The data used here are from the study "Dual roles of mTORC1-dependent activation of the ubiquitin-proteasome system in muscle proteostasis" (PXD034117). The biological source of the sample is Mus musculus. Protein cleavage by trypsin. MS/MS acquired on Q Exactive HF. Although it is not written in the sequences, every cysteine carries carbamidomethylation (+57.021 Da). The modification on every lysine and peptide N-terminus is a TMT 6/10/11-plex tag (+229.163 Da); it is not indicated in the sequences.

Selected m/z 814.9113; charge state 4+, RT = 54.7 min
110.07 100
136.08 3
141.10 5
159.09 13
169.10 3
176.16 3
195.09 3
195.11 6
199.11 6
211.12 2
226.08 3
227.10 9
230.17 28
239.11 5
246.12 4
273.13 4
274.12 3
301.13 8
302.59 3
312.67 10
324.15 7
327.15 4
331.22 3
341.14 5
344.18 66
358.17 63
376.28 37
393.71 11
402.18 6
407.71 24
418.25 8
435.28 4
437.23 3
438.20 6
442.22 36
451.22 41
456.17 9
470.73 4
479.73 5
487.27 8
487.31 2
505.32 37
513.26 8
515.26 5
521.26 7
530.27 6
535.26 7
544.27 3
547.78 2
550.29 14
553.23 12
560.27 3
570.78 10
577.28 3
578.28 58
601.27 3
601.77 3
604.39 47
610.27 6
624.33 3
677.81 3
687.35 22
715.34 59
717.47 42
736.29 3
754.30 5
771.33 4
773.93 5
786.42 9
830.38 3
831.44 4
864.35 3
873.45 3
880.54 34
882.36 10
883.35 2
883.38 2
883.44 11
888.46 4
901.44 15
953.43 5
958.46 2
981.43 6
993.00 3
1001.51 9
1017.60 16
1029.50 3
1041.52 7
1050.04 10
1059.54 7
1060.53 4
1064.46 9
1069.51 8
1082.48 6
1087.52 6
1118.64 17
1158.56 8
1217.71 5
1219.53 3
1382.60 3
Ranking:
1) TSCHVSWAPPENDGGSQVTHYIVEK (very strong, 99%)
Modifications: only the fixed ones
Calculated monoisotopic mass: 3255.6025 Da
Precursor mass error: +4.2 ppm
Bond coverage: 20 of 24
Marked peaks: 376.28 = y1; 505.32 = y2; 604.39 = y3; 717.47 = y4; 880.54 = y5; 1017.60 = y6; 1118.64 = y7; 1217.71 = y8; 773.93 = y12 2+; 831.44 = y13 2+; 888.46 = y14 2+; 1001.51 = y16 2+; 1050.04 = y17 2+; 331.22 = b1; 418.25 = b2; 578.28 = b3; 715.34 = b4; 358.17 = b4 2+; 407.71 = b5 2+; 901.44 = b6; 451.22 = b6 2+; 1087.52 = b7; 544.27 = b7 2+; 1158.56 = b8; 487.31 = y2-H2O; 993.00 = y16-NH3 2+; 1041.52 = y17-NH3 2+; 560.27 = b3-H2O; 442.22 = b6-H2O 2+; 1069.51 = b7-H2O; 535.26 = b7-H2O 2+; 570.78 = b8-H2O 2+; 550.29 = a3; 687.35 = a4; 873.45 = a6; 141.10 = AP-CO internal; 169.10 = AP internal; 195.11 = PP internal; 199.11 = PE-CO internal; 211.12 = TH-CO internal; 227.10 = PE internal; 239.11 = TH internal; 246.12 = SW-CO internal; 273.13 = HY-CO internal; 274.12 = SW internal; 301.13 = HY internal; 324.15 = PPE internal; 341.14 = PEN internal; 402.18 = THY internal; 438.20 = PPEN internal; 456.17 = PEND internal; 515.26 = THYI internal; 553.23 = PPEND internal; 110.07 = imm(H); 136.08 = imm(Y); 159.09 = imm(W); 230.17 = intact tag